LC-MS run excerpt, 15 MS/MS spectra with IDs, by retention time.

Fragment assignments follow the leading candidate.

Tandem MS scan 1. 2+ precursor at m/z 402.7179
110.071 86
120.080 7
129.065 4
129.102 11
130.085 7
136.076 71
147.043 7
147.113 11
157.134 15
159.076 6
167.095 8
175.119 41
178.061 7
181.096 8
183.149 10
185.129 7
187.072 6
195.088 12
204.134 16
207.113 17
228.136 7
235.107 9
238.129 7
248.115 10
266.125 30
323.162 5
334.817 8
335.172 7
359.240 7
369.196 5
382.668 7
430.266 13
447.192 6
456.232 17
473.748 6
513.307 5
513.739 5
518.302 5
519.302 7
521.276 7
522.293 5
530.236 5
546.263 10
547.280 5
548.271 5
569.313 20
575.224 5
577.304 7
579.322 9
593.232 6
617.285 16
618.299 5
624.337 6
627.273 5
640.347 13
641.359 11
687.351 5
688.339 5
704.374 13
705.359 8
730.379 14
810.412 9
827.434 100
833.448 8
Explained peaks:
| m/z | ion |
|---|---|
| 147.113 | y1 |
| 430.266 | y4 |
| 577.304 | y5 |
| 705.359 | y6 |
| 228.136 | b2 |
| 129.102 | y1-H2O |
| 130.085 | y1-NH3 |
| 513.307 | y5-CH4SO |
| 641.359 | y6-CH4SO |
| 687.351 | y6-H2O |
| 688.339 | y6-NH3 |
What it could be:
#1 VQM[Oxidation]PSVK | 90%
Mods: oxidation on M3 | Monoisotopic mass: 803.4211 Da | Matched intensity: 11% | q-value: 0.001 | Order not shown by the fragments: P4-V6

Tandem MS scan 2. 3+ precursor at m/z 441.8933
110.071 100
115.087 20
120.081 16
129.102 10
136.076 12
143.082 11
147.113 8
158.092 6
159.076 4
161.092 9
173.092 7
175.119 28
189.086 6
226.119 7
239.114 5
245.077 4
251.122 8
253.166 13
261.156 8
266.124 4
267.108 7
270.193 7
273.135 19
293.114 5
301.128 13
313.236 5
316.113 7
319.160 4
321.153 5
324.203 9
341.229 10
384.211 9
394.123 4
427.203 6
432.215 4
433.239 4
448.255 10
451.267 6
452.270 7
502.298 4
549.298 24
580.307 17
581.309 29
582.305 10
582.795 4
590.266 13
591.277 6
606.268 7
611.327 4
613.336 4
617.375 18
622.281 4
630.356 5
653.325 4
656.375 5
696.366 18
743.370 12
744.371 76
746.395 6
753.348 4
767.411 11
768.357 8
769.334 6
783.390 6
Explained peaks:
| m/z | ion |
|---|---|
| 147.113 | y1 |
| 261.156 | y2 |
| 502.298 | y4 |
| 630.356 | y5 |
| 767.411 | y6 |
| 384.211 | y6++ |
| 143.082 | b2 |
| 129.102 | y1-H2O |
| 613.336 | y5-NH3 |
| 115.087 | a2 |
| 316.113 | int(AED) |
| 110.071 | imm(H) |
What it could be:
#1 AAEDAVHQLQNK | 99%
Mods: none | Monoisotopic mass: 1322.6579 Da | Matched intensity: 27% | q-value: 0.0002 | Order not shown by the fragments: E3-V6, L9-Q10

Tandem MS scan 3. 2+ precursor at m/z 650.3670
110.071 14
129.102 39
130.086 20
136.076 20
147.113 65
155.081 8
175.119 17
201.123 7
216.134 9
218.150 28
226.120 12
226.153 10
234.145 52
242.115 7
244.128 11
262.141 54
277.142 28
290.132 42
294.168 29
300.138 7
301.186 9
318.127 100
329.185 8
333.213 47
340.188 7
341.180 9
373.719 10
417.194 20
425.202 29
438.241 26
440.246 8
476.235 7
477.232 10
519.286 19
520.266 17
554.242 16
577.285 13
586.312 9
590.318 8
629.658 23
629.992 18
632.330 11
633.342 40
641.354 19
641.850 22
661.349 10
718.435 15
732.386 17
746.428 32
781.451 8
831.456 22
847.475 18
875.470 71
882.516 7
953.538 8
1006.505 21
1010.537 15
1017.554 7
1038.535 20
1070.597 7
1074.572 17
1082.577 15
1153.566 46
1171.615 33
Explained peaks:
| m/z | ion |
|---|---|
| 147.113 | y1 |
| 218.150 | y2 |
| 519.286 | y5 |
| 590.318 | y6 |
| 661.349 | y7 |
| 732.386 | y8 |
| 831.456 | y9 |
| 1017.554 | y11 |
| 1074.572 | y12 |
| 1171.615 | y13 |
| 586.312 | y13++ |
| 226.153 | b2 |
| 781.451 | b9 |
| 882.516 | b10 |
| 953.538 | b11 |
| 1082.577 | b12 |
| 129.102 | y1-H2O |
| 130.086 | y1-NH3 |
| 201.123 | y2-NH3 |
| 329.185 | y3-H2O |
| 641.354 | precursor-H2O++ |
| 641.850 | precursor-NH3++ |
| 226.120 | int(GSV-H2O) |
| 242.115 | int(PGS) |
| 244.128 | int(GSV) |
| 341.180 | int(PGSV) |
| 440.246 | int(PGSVV) |
What it could be:
#1 KPGSVVAAATAEAK | 99%
Mods: none | Monoisotopic mass: 1298.7194 Da | Matched intensity: 33% | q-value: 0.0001 | Order not shown by the fragments: S4-V5
Likely interfering peptide: HRPELIEYDK/2 at m/z 650.34, with y2 262.141, b2 294.168, y3 425.202, y4 554.242, b5 633.342, b6 746.428, b7 875.470, y8 1006.505, b8 1038.535, b9 1153.566

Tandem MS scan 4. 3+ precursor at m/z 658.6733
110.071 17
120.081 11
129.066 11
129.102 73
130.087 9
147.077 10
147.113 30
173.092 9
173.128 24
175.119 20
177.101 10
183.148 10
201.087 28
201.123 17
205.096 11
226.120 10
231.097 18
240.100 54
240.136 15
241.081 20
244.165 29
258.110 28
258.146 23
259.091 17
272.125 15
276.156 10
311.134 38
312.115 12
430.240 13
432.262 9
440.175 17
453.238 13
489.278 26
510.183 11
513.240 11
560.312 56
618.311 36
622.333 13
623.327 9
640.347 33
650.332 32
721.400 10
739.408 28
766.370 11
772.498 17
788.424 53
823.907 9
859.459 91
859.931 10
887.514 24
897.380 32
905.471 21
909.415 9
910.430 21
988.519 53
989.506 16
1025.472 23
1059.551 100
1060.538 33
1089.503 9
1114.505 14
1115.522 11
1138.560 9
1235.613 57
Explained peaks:
| m/z | ion |
|---|---|
| 147.113 | y1 |
| 276.156 | y2 |
| 897.380 | y7 |
| 1025.472 | y8 |
| 513.240 | y8++ |
| 1138.560 | y9 |
| 1235.613 | y10 |
| 618.311 | y10++ |
| 823.907 | y15++ |
| 640.347 | b7 |
| 739.408 | b8 |
| 129.102 | y1-H2O |
| 130.087 | y1-NH3 |
| 258.146 | y2-H2O |
| 240.136 | b2-NH3 |
| 120.081 | b2-H2O++ |
| 622.333 | b7-H2O |
| 721.400 | b8-H2O |
What it could be:
#1 KQAGPASVPLKSEEEFEK | 90%
Mods: none | Monoisotopic mass: 1973.0106 Da | Matched intensity: 28% | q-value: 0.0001 | Order not shown by the fragments: K1-A3, G4-S7, S12-F16

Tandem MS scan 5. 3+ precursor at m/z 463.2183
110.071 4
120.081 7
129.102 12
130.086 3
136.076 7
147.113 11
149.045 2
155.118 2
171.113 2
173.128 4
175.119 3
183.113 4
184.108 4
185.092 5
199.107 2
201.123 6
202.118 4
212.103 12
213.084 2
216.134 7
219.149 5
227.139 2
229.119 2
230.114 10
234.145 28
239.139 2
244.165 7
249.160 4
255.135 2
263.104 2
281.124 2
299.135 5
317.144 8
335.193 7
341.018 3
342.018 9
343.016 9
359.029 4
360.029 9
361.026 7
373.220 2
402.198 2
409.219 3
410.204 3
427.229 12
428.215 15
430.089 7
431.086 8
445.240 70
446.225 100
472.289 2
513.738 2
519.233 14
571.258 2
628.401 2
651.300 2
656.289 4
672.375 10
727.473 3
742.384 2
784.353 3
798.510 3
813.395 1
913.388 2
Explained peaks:
| m/z | ion |
|---|---|
| 175.119 | y1 |
| 519.233 | y4 |
| 656.289 | y5 |
| 784.353 | y6 |
| 913.388 | y7 |
| 513.738 | y8++ |
| 571.258 | y9++ |
| 219.149 | a2 |
| 110.071 | imm(H) |
| 120.081 | imm(F) |
What it could be:
#1 VFDLEQHPSC[Carbamidomethyl]R | 90%
Mods: carbamidomethylation on C10 | Monoisotopic mass: 1386.6350 Da | Matched intensity: 9% | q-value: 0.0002 | Order not shown by the fragments: V1-F2, P8-C10

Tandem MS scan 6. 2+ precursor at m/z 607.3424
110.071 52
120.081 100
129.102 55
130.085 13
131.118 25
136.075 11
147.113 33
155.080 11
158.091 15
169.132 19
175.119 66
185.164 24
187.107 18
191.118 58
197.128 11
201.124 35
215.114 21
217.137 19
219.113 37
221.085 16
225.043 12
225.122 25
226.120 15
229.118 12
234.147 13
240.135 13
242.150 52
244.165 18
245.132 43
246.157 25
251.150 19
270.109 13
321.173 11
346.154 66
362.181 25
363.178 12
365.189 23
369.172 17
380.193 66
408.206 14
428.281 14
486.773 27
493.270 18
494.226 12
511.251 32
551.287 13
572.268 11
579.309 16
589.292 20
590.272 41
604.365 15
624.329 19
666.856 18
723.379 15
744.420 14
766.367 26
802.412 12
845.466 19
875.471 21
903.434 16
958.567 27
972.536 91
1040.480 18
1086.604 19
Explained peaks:
| m/z | ion |
|---|---|
| 147.113 | y1 |
| 604.365 | y6 |
| 972.536 | y10 |
| 486.773 | y10++ |
| 242.150 | b2 |
| 511.251 | b5 |
| 129.102 | y1-H2O |
| 130.085 | y1-NH3 |
| 225.122 | b2-NH3 |
| 494.226 | b5-NH3 |
What it could be:
#1 LQPGDVAAITTK | 90%
Mods: none | Monoisotopic mass: 1212.6714 Da | Matched intensity: 21% | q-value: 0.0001 | Order not shown by the fragments: L1-Q2, P3-D5, A7-T11

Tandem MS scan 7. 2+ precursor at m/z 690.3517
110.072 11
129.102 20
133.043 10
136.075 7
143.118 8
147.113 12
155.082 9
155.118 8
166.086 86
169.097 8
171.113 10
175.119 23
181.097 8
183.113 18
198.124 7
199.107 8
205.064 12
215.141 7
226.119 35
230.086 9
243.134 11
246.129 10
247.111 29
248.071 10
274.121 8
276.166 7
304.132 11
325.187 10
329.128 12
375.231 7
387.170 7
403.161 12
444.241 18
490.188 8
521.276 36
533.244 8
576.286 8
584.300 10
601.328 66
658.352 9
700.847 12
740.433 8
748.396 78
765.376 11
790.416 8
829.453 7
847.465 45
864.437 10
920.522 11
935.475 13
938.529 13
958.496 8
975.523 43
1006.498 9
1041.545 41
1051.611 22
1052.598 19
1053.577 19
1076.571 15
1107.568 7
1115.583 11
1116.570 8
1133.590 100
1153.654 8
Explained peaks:
| m/z | ion |
|---|---|
| 175.119 | y1 |
| 276.166 | y2 |
| 375.231 | y3 |
| 601.328 | y5 |
| 748.396 | y6 |
| 847.465 | y7 |
| 975.523 | y8 |
| 1076.571 | y9 |
| 1133.590 | y10 |
| 247.111 | b2 |
| 304.132 | b3 |
| 533.244 | b5 |
| 584.300 | y5-NH3 |
| 829.453 | y7-H2O |
| 958.496 | y8-NH3 |
| 1115.583 | y10-H2O |
| 1116.570 | y10-NH3 |
| 183.113 | b2-CH4SO |
| 387.170 | b4-H2O |
| 658.352 | precursor-CH4SO++ |
| 205.064 | int(M[Oxidation]G) |
What it could be:
#1 VM[Oxidation]GTQVFPEVTR | 99%
Mods: oxidation on M2 | Monoisotopic mass: 1378.6915 Da | Matched intensity: 46% | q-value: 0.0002 | Order not shown by the fragments: V1-M2, P8-E9

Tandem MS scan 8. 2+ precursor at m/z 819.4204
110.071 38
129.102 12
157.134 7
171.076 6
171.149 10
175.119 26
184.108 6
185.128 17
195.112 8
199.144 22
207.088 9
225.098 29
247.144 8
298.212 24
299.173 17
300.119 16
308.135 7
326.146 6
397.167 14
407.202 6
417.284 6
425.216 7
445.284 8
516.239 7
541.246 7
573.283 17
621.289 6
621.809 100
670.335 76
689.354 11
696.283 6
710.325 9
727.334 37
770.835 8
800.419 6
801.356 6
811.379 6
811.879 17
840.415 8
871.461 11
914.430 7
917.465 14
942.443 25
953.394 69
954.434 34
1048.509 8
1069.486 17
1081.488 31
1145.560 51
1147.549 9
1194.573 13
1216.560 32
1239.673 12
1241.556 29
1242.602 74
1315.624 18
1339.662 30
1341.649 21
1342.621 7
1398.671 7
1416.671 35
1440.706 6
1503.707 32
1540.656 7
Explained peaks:
| m/z | ion |
|---|---|
| 175.119 | y1 |
| 689.354 | y7 |
| 917.465 | y9 |
| 1048.509 | y10 |
| 1145.560 | y11 |
| 573.283 | y11++ |
| 1242.602 | y12 |
| 621.809 | y12++ |
| 1339.662 | y13 |
| 670.335 | y13++ |
| 185.128 | b2 |
| 299.173 | b3 |
| 516.239 | y10-NH3++ |
| 157.134 | a2 |
What it could be:
#1 LANPPPMVEGEGLASR | 99%
Mods: none | Monoisotopic mass: 1636.8243 Da | Matched intensity: 37% | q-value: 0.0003 | Order not shown by the fragments: L1-A2, V8-E9, G10-S15

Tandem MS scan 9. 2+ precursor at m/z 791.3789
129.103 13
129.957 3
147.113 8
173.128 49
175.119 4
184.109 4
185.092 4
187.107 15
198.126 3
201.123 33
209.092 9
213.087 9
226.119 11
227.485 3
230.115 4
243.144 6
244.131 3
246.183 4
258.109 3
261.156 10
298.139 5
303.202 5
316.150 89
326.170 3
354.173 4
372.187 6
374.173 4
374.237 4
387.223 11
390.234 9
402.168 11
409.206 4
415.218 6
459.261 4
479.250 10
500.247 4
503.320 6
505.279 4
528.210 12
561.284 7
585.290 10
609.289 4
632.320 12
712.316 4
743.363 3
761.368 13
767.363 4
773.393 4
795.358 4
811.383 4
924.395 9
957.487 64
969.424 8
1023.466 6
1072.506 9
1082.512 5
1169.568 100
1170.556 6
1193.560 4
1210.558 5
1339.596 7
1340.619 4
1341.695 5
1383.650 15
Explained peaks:
| m/z | ion |
|---|---|
| 147.113 | y1 |
| 261.156 | y2 |
| 374.237 | y3 |
| 505.279 | y4 |
| 767.363 | y6 |
| 969.424 | y8 |
| 1082.512 | y9 |
| 1210.558 | y10 |
| 1339.596 | y11 |
| 243.144 | b2 |
| 372.187 | b3 |
| 500.247 | b4 |
| 129.103 | y1-H2O |
| 244.131 | y2-NH3 |
| 1193.560 | y10-NH3 |
| 226.119 | b2-NH3 |
| 354.173 | b3-H2O |
What it could be:
#1 NKEQLSDMMMLNK | 90%
Mods: none | Monoisotopic mass: 1580.7361 Da | Matched intensity: 15% | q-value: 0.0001 | Order not shown by the fragments: N1-K2, S6-D7

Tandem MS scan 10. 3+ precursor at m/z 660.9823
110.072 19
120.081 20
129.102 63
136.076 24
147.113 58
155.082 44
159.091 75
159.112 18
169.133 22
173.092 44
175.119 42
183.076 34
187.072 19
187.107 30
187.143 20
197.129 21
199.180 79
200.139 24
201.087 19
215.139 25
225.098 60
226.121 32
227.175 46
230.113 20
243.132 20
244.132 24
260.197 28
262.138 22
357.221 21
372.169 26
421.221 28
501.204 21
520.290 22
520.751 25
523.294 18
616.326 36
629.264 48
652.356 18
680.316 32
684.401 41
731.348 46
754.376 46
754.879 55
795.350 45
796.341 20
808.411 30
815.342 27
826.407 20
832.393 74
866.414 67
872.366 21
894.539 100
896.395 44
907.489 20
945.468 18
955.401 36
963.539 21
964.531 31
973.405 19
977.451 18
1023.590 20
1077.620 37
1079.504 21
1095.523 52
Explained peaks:
| m/z | ion |
|---|---|
| 147.113 | y1 |
| 260.197 | y2 |
| 754.376 | y12++ |
| 826.407 | y14++ |
| 201.087 | b2 |
| 129.102 | y1-H2O |
| 183.076 | b2-H2O |
| 173.092 | a2 |
| 136.076 | imm(Y) |
| 754.879 | y12++ 13C |
What it could be:
#1 EAEGSPTEYEKEIEELK | 90%
Mods: none | Monoisotopic mass: 1979.9211 Da | Matched intensity: 18% | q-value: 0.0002 | Order not shown by the fragments: E1-A2, G4-S5, P6-E15

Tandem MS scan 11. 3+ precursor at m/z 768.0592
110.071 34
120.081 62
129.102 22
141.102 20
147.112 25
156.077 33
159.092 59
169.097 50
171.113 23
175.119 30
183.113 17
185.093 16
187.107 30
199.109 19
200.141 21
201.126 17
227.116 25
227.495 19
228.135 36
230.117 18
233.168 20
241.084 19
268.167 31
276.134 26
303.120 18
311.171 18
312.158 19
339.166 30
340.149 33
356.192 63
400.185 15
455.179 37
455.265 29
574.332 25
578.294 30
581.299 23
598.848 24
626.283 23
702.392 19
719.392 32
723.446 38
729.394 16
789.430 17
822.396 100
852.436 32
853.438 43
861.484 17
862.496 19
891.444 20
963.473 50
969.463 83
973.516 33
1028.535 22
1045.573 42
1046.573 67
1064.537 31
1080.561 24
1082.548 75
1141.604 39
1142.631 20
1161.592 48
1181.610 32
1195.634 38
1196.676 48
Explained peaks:
| m/z | ion |
|---|---|
| 175.119 | y1 |
| 574.332 | y6 |
| 702.392 | y7 |
| 789.430 | y8 |
| 1064.537 | y11 |
| 1161.592 | y12 |
| 581.299 | y12++ |
| 973.516 | b8 |
| 1141.604 | b10 |
| 891.444 | b17-H2O++ |
| 120.081 | imm(F) |
| 159.092 | imm(W) |
What it could be:
#1 KLWPFVSDPAPTSSSQAAVSAR | 90%
Mods: none | Monoisotopic mass: 2301.1753 Da | Matched intensity: 20% | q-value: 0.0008 | Order not shown by the fragments: K1-D8, P9-A10, T12-S14, A17-A21
Likely interfering peptide: LNQVIFPVSYNDK/2 at m/z 768.91, with y1 147.112, b2 228.135, b3 356.192, b4 455.265, y5 626.283, y7 822.396, y9 1082.548

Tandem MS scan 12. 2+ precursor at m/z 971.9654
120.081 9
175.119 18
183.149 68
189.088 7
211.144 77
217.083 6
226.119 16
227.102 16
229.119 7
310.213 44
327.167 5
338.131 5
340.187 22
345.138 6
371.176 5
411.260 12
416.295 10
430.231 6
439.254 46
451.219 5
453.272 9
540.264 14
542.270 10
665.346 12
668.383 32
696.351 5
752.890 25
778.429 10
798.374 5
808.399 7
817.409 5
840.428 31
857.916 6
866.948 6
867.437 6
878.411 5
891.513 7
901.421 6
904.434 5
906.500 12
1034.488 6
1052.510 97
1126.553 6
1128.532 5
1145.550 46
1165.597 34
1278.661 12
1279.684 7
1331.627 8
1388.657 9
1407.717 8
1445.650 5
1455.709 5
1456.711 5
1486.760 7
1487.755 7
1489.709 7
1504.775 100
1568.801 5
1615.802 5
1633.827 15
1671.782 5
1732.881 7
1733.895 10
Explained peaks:
| m/z | ion |
|---|---|
| 175.119 | y1 |
| 540.264 | y4 |
| 901.421 | y7 |
| 1145.550 | y9 |
| 1331.627 | y10 |
| 1388.657 | y11 |
| 1489.709 | y12 |
| 857.916 | y14++ |
| 229.119 | b2 |
| 798.374 | b7 |
| 1128.532 | y9-NH3 |
| 878.411 | b8-NH3 |
| 120.081 | imm(F) |
What it could be:
#1 IDPQTGWPFFVDHNNR | 90%
Mods: none | Monoisotopic mass: 1941.9122 Da | Matched intensity: 14% | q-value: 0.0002 | Order not shown by the fragments: I1-D2, P3-Q4, P8-F9, F10-D12, H13-N15

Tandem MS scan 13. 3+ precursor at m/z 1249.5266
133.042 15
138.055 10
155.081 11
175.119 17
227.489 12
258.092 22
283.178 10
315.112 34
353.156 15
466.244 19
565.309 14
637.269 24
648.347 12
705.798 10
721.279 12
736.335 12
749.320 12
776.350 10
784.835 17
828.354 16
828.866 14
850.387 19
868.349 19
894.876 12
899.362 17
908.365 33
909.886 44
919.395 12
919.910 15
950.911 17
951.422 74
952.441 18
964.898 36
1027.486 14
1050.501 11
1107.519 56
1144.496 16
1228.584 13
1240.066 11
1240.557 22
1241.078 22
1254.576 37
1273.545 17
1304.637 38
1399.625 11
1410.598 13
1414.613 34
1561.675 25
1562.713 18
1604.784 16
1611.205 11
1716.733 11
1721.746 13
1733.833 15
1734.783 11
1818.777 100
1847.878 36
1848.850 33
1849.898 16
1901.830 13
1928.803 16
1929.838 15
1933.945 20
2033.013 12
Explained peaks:
| m/z | ion |
|---|---|
| 175.119 | y1 |
| 637.269 | y5 |
| 736.335 | y6 |
| 850.387 | y7 |
| 951.422 | y8 |
| 1050.501 | y9 |
| 1107.519 | y10 |
| 1254.576 | y11 |
| 1414.613 | y12 |
| 1561.675 | y13 |
| 1721.746 | y14 |
| 1818.777 | y15 |
| 909.886 | y15++ |
| 1716.733 | y29++ |
| 155.081 | b2 |
| 315.112 | b3 |
| 721.279 | b7 |
| 868.349 | b8 |
| 1144.496 | b10 |
| 1273.545 | b11 |
| 1410.598 | b12 |
| 705.798 | b12++ |
| 749.320 | b13++ |
| 784.835 | b14++ |
| 828.354 | b15++ |
| 908.365 | b16++ |
| 1928.803 | b17 |
| 964.898 | b17++ |
| 899.362 | b16-H2O++ |
| 258.092 | int(PC[Carbamidomethyl]) |
| 133.042 | imm(C(cam)) |
What it could be:
#1 GPC[Carbamidomethyl]PDGHFYLEHSASC[Carbamidomethyl]LPC[Carbamidomethyl]FC[Carbamidomethyl]FGVTNVC[Carbamidomethyl]QSSR | 99%
Mods: carbamidomethylation on C3, carbamidomethylation on C16, carbamidomethylation on C19, carbamidomethylation on C21 and carbamidomethylation on C28 | Monoisotopic mass: 3745.5629 Da | Matched intensity: 59% | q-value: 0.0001 | Order not shown by the fragments: G1-P2, P4-H7, Y9-L10, C28-S31

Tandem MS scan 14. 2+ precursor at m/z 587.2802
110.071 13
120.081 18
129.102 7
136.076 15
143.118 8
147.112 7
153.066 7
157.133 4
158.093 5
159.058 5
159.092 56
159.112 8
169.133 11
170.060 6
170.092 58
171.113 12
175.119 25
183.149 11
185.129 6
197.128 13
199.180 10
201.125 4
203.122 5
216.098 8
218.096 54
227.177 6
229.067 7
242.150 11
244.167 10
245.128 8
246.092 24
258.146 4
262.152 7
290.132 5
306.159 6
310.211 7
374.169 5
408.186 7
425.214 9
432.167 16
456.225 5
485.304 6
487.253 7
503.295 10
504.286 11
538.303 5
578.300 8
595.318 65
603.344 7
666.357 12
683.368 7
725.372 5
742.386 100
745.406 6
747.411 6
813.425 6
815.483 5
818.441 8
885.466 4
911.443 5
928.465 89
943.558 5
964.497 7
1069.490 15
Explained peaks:
| m/z | ion |
|---|---|
| 175.119 | y1 |
| 262.152 | y2 |
| 425.214 | y3 |
| 538.303 | y4 |
| 595.318 | y5 |
| 742.386 | y6 |
| 928.465 | y7 |
| 246.092 | b2 |
| 432.167 | b3 |
| 158.093 | y1-NH3 |
| 245.128 | y2-NH3 |
| 408.186 | y3-NH3 |
| 578.300 | y5-NH3 |
| 725.372 | y6-NH3 |
| 911.443 | y7-NH3 |
| 456.225 | y7-NH3++ |
| 229.067 | b2-NH3 |
| 218.096 | a2 |
| 143.118 | int(GL-CO) |
| 171.113 | int(GL) |
| 120.081 | imm(F) |
| 136.076 | imm(Y) |
| 159.092 | imm(W) |
What it could be:
#1 NMWFGLYSR | 99%
Mods: none | Monoisotopic mass: 1172.5437 Da | Matched intensity: 60% | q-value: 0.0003 | Order not shown by the fragments: N1-M2

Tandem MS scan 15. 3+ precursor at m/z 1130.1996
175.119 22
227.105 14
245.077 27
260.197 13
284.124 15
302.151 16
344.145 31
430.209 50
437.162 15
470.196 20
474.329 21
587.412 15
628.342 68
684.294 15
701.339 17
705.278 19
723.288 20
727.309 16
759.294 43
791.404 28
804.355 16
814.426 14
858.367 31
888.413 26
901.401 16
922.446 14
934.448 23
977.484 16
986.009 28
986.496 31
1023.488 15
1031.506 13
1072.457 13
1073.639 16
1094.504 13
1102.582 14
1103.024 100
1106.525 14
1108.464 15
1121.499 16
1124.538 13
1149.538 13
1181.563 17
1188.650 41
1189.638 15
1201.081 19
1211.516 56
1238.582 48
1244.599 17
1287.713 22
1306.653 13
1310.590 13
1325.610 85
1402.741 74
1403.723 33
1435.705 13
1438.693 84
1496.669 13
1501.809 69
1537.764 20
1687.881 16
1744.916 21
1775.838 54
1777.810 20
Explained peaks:
| m/z | ion |
|---|---|
| 701.339 | y6 |
| 814.426 | y7 |
| 977.484 | y8 |
| 1106.525 | y9 |
| 1306.653 | y11 |
| 1435.705 | y12 |
| 1775.838 | y15 |
| 888.413 | y15++ |
| 1103.024 | y19++ |
| 1201.081 | y21++ |
| 1244.599 | y22++ |
| 245.077 | b2 |
| 344.145 | b3 |
| 901.401 | b8 |
| 1094.504 | y19-NH3++ |
| 1124.538 | precursor-NH3+++ |
| 302.151 | int(PGF) |
| 430.209 | int(PGFQ) |
What it could be:
#1 EDVLGC[Carbamidomethyl]NLSPVPGFQPQDESLEYLC[Carbamidomethyl]HAVSK | 90%
Mods: carbamidomethylation on C6 and carbamidomethylation on C25 | Monoisotopic mass: 3387.5751 Da | Matched intensity: 27% | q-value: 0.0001 | Order not shown by the fragments: E1-D2, L4-L8, P10-V11, P12-Q15, P16-D18, S20-L21, C25-K30
Likely interfering peptide: SSDPEGWVDVDENSGVITILK/2 at m/z 1130.55, with y2 260.197, y4 474.329, y5 587.412, b7 759.294, b8 858.367, b10 1072.457, y11 1188.650, y12 1287.713, y13 1402.741, y14 1501.809, y15 1687.881, y16 1744.916

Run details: The sample was obtained from Bos taurus. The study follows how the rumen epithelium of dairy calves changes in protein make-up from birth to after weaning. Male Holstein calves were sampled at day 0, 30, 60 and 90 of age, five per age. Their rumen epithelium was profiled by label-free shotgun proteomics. Experimental condition: strain: Holstein; material: rumen epithelium. Proteolytic enzyme: trypsin. MS instrument: Q Exactive HF | fragmentation: HCD.